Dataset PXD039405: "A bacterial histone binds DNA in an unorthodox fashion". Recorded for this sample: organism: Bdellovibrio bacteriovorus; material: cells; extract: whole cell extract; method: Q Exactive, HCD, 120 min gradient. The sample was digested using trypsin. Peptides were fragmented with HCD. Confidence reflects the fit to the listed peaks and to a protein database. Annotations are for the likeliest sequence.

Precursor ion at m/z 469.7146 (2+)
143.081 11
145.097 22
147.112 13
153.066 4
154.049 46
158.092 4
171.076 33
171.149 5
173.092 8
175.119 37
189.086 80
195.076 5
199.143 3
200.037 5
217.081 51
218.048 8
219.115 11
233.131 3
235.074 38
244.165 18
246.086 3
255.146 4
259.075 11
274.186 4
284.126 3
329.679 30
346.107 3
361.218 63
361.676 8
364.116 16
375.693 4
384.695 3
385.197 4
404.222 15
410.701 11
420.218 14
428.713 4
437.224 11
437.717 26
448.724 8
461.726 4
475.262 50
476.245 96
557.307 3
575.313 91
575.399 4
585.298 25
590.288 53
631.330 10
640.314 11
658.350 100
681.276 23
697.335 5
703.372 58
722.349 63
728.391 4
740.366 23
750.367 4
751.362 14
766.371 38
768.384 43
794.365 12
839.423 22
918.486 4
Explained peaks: y6-CH4SO 658.350; y4 476.245; y5 575.313; a2 189.086; y3 361.218; y6 722.349; b2 217.081; y1 175.119; y6-CH4SO^2 329.679; precursor-CH4SO^2 437.717; b3 364.116; y6^2 361.676; y1-NH3 158.092; y2 274.186; y5-H2O 557.307; b3-H2O 346.107
Leading candidate: SEM(ox)VDSVR [0.99]
Calculated monoisotopic mass: 937.4175 Da; Precursor error: -3.0 ppm
Apparently also in the isolation window: SM(ox)IDAGATR, 2+, precursor 469.22. Ions: b2 235.074; y4 404.222; y5 475.262; y6 590.288; y7 703.372